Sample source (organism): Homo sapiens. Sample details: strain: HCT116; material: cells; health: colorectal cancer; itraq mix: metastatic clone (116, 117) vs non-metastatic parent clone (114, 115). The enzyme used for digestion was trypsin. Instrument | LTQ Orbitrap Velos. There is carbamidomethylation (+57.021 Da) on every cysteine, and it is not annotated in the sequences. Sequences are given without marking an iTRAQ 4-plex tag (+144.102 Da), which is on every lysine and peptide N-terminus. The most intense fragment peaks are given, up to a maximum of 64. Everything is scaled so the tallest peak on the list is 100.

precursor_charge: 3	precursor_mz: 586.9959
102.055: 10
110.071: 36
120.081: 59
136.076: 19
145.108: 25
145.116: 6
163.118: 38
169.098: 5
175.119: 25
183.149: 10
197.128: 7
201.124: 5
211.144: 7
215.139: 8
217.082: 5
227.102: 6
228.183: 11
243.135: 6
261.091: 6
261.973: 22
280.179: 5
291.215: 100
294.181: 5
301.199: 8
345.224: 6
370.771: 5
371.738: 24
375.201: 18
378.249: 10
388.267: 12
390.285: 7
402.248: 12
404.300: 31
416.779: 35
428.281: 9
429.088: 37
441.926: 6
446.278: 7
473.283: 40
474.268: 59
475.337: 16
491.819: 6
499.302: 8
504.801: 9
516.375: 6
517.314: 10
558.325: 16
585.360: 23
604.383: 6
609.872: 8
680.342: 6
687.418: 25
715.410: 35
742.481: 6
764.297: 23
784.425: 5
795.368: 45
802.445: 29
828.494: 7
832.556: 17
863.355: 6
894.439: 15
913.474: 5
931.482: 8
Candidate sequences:
- TEVIQLEDTLAQVR (prob. 99%)
PTMs: only the fixed ones; Elemental formula: C73[13C]3H131N20[15N]O26; Calculated mass: 1757.9645 Da; Matched intensity: 28%; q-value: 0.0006; Measured neutral mass: 1757.966 Da; Order not shown by the fragments: T1-E2, I4-Q5, T9-L10, Q12-V13
Fragment ions:
  175.12 y1
  402.25 y3
  473.28 y4
  687.42 y6
  802.45 y7
  931.48 y8
  375.20 b2
  474.27 b3
  715.41 b5
  828.49 b6
  784.43 y7-18
  913.47 y8-18
  446.28 a3
  102.06 imm E
  145.11 tag ion